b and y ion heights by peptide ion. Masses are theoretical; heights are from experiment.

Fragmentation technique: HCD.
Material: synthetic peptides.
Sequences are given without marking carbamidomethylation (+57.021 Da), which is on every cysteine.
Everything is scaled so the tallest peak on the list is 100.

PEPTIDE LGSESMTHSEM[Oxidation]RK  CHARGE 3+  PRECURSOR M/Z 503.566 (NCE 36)
147.113 7 y1+
171.113 56 b2+
258.145 10 b3+
303.214 8 y2+
402.195 22 y6++
450.249 22 y3+
452.719 25 y7++
465.703 12 b9++
518.239 10 y8++
561.755 54 y9++
579.292 14 y4+
626.276 20 y10++
669.792 36 y11++
698.303 100 y12++
803.383 36 y6+
843.367 3 b8+
904.431 31 y7+
930.399 8 b9+
1035.471 8 y8+
1122.503 8 y9+

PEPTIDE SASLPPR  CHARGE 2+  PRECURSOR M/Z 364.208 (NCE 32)
159.076 36 b2+
175.119 59 y1+
246.108 13 b3+
272.172 15 y2+
369.224 100 y3+
482.309 19 y4+
569.341 83 y5+

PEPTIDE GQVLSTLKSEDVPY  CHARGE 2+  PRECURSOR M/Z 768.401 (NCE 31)
182.081 3 y1+
186.087 2 b2+
279.134 100 y2+
285.156 2 b3+
378.202 1 y3+
398.240 3 b4+
579.804 2 b11++
586.320 2 b6+
699.404 3 b7+
739.891 3 y13++
827.499 2 b8+
1138.563 1 y10+
1158.600 6 b11+
1257.668 9 b12+

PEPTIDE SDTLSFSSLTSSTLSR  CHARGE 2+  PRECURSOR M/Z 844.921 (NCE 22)
175.119 6 y1+
203.066 2 b2+
262.151 19 y2+
304.114 25 b3+
375.235 9 y3+
417.198 21 b4+
476.283 11 y4+
504.230 22 b5+
563.315 23 y5+
636.825 2 y12++
650.347 46 y6+
651.298 15 b6+
693.367 11 y13++
738.330 14 b7+
743.891 12 y14++
751.394 77 y7+
825.362 8 b8+
864.479 30 y8+
938.447 10 b9+
951.511 54 y9+
1038.543 100 y10+
1126.526 2 b11+
1185.611 57 y11+
1272.643 75 y12+
1385.727 7 y13+
1427.690 1 b14+

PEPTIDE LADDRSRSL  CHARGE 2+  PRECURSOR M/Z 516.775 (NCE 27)
132.102 5 y1+
185.128 4 b2+
219.134 2 y2+
309.688 27 y5++
367.201 76 y6++
407.712 42 b7++
424.715 7 y7++
451.228 5 b8++
460.233 100 y8++
462.267 3 y4+
814.417 20 b7+

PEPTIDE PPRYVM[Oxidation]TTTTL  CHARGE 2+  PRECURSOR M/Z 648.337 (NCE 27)
132.102 10 y1+
233.150 100 y2+
334.197 20 y3+
481.742 40 b8++
532.266 50 b9++
582.790 50 b10++
613.346 20 b5+
760.381 30 b6+
861.429 10 b7+
962.476 40 b8+
1063.524 40 b9+
1198.614 10 y10+

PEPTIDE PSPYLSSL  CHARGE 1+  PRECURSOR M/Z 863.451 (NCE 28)
185.092 5 b2+
282.145 4 b3+
419.250 5 y4+
445.208 41 b4+
558.292 33 b5+
645.324 19 b6+
679.366 100 y6+
732.356 11 b7+
766.398 13 y7+

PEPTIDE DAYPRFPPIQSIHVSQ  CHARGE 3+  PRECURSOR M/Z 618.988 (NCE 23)
147.076 6 y1+
187.071 8 b2+
234.108 2 y2+
350.135 13 b3+
375.682 3 b6++
399.709 6 y7++
424.208 19 b7++
470.236 3 y4+
472.735 25 b8++
529.277 4 b9++
553.304 6 y10++
583.320 3 y5+
593.306 4 b10++
603.289 1 b5+
670.352 15 y6+
704.888 2 y12++
750.357 12 b6+
753.415 100 y13++
761.894 4 b13++
798.410 20 y7+
811.428 3 b14++
834.946 14 y14++
854.944 7 b15++
911.495 3 y8+
1008.547 3 y9+
1057.547 6 b9+